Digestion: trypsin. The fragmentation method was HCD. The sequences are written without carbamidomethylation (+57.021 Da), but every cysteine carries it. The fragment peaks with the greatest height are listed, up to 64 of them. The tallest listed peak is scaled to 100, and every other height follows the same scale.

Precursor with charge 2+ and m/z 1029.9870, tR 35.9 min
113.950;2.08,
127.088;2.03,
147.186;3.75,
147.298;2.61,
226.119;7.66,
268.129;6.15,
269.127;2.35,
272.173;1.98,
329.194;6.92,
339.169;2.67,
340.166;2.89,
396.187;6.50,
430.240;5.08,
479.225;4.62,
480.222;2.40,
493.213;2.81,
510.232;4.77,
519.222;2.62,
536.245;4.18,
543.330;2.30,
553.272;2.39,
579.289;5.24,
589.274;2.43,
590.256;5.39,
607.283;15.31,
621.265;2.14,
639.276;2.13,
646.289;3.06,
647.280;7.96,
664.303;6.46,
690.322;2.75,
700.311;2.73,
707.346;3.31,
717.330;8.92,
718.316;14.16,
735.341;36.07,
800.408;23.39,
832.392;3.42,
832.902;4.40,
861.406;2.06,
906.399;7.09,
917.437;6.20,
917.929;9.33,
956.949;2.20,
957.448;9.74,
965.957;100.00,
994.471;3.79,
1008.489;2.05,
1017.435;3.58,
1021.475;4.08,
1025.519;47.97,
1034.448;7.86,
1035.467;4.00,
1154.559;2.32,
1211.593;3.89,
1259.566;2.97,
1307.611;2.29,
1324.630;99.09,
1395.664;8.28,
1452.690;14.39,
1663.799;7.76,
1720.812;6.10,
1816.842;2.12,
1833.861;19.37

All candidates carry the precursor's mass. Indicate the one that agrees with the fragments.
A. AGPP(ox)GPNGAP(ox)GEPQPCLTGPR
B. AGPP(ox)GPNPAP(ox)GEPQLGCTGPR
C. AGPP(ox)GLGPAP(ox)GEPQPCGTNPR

Final answer: A, AGPP(ox)GPNGAP(ox)GEPQPCLTGPR. A count of matched b and y ions gives 26 for A, 16 for B and 11 for C.

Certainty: 90%
Annotated peaks:
- b3, 226.119
- GPP(ox) internal, 268.129
- GPN internal, 269.127
- y2, 272.173
- y3, 329.194
- b4, 339.169
- b5, 396.187
- y4, 430.240
- PP(ox)GPN internal, 479.225
- P(ox)GPNGA internal, 510.232
- PP(ox)GPNG internal, 536.245
- y5, 543.330
- a7, 579.289
- b7-H2O, 589.274
- b7-NH3, 590.256
- b7, 607.283
- b8-H2O, 646.289
- b8-NH3, 647.280
- b8, 664.303
- a9, 707.346
- b9-H2O, 717.330
- b9-NH3, 718.316
- b9, 735.341
- y7, 800.408
- y16^2, 832.392
- y18^2, 917.437
- y19-H2O^2, 956.949
- y19-NH3^2, 957.448
- y19^2, 965.957
- y20^2, 994.471
- y9-NH3, 1008.489
- b12-NH3, 1017.435
- parent-NH3^2, 1021.475
- y9, 1025.519
- b12, 1034.448
- y10, 1154.559
- y11, 1211.593
- b14, 1259.566
- y12-NH3, 1307.611
- y12, 1324.630
- y13, 1395.664
- y14, 1452.690
- y16, 1663.799
- y17, 1720.812
- y18-NH3, 1816.842
- y18, 1833.861